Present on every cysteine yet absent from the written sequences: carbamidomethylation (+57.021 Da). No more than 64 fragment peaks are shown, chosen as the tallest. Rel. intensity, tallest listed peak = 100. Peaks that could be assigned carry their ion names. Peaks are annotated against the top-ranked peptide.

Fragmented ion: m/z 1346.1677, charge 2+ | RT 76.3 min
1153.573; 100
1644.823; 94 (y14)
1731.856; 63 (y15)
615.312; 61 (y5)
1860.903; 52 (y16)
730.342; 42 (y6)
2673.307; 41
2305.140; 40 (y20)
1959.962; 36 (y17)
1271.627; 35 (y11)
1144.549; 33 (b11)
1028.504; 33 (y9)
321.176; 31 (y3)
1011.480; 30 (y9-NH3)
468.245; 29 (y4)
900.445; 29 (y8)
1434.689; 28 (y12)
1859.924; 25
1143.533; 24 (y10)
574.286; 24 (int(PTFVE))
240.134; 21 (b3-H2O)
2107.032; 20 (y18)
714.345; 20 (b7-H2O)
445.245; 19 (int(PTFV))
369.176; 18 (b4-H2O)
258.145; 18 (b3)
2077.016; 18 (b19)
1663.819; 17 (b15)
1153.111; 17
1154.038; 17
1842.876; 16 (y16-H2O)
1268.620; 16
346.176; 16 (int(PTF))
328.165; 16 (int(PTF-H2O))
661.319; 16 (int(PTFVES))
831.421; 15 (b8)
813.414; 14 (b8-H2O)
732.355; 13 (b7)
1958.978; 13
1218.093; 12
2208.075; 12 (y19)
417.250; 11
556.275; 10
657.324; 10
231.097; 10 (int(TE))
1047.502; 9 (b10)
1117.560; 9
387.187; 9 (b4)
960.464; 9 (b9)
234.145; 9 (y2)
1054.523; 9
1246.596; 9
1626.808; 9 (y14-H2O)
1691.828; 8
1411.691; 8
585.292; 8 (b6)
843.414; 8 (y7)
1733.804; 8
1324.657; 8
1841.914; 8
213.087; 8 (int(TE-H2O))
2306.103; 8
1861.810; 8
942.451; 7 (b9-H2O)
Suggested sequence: GVTEPTFVESPLYKDQGIDFFSSK (99%)
Explained intensity: 75%
Bond coverage: 20 of 23
From protein: Malate dehydrogenase (SMACR_08400, A0A8S8ZBS2)
Position in protein: 263-286
Taxon: Sordaria macrospora
Residues the ladder does not order: G1-T3, S23-K24

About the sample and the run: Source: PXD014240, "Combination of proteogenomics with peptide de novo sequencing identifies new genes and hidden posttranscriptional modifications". The sample was obtained from Sordaria macrospora. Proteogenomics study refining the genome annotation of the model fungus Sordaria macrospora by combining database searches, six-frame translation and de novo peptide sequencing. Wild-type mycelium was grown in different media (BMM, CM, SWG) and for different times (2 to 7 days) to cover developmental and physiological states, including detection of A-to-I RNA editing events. Recorded for this sample: strain: R19027 (wild type); genotype: wild type; genome: PRJNA391581; material: mycelium; time: 7 days; medium: BMM liquid medium; method: trypsin digestion, pH 8. Protein digestion was performed with trypsin.